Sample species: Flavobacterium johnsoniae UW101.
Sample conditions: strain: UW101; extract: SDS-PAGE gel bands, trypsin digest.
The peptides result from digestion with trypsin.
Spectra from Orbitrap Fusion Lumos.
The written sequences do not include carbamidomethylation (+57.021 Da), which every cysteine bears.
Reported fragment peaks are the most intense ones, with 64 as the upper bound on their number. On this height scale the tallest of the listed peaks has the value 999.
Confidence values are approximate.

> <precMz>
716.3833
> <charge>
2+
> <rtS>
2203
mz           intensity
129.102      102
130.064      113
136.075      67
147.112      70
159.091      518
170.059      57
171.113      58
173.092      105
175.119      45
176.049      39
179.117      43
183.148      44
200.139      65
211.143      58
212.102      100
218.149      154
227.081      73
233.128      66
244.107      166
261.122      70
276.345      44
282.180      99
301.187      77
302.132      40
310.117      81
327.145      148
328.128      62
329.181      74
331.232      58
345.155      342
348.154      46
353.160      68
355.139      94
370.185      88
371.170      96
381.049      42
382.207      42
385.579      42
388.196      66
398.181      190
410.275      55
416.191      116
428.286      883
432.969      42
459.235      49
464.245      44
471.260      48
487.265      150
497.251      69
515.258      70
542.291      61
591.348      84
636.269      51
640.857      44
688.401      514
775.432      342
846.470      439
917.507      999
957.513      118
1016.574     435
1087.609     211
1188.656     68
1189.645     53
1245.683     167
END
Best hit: WGTAVAASPYPIAK [99%]
Mods: none
Molecular formula: C68H102N16O18
Theoretical neutral mass: 1430.7558 Da
Mass error: -2.6 ppm
Explained intensity: 81%
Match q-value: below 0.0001
Taxon: Flavobacterium johnsoniae
Labelled peaks: 147.112 [y1]; 218.149 [y2]; 331.232 [y3]; 428.286 [y4]; 591.348 [y5]; 688.401 [y6]; 775.432 [y7]; 846.470 [y8]; 917.507 [y9]; 1016.574 [y10]; 1087.609 [y11]; 1188.656 [y12]; 1245.683 [y13]; 244.107 [b2]; 345.155 [b3]; 416.191 [b4]; 515.258 [b5]; 129.102 [y1-H2O]; 200.139 [y2-H2O]; 410.275 [y4-H2O]; 327.145 [b3-H2O]; 398.181 [b4-H2O]; 497.251 [b5-H2O]; 388.196 [a4]; 487.265 [a5]; 171.113 [internal-AV]; 173.092 [internal-TA]; 183.148 [internal-PI-CO]; 211.143 [internal-PI]; 233.128 [internal-PY-CO]; 261.122 [internal-PY]; 282.180 [internal-PIA]; 329.181 [internal-GTAV]; 348.154 [internal-SPY]; 471.260 [internal-PYPI]; 136.075 [immonium Y]; 159.091 [immonium W]